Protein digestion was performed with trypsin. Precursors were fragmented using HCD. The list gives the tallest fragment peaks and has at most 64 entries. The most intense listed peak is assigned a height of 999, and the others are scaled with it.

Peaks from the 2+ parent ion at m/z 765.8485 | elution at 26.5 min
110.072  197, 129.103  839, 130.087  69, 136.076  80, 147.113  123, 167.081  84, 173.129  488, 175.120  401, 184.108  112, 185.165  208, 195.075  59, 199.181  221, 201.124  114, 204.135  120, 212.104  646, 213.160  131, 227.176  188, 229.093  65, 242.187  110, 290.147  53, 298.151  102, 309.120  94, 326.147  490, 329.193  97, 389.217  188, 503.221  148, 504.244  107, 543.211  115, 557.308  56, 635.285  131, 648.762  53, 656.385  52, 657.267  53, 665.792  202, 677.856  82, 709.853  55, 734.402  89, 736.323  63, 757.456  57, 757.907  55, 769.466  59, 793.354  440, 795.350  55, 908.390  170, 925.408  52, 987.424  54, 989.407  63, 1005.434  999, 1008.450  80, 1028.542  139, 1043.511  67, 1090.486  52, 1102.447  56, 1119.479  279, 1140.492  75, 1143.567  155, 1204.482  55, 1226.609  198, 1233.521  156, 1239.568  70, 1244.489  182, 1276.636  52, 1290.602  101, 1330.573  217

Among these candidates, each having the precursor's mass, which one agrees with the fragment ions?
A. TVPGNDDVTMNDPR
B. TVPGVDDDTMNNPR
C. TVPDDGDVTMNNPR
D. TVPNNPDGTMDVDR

D; TVPNNPDGTMDVDR.

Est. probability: 99%
What each peak is:
173.129,a2
175.120,y1
184.108,internal-PN-CO
201.124,b2
212.104,internal-PN
229.093,internal-NN
290.147,y2
326.147,internal-PNN
389.217,y3
503.221,y9(2+)
504.244,y4
635.285,y5
665.792,y12(2+)
793.354,y7
908.390,y8
987.424,y9-H2O
1005.434,y9
1102.447,y10-NH3
1119.479,y10
1233.521,y11
1330.573,y12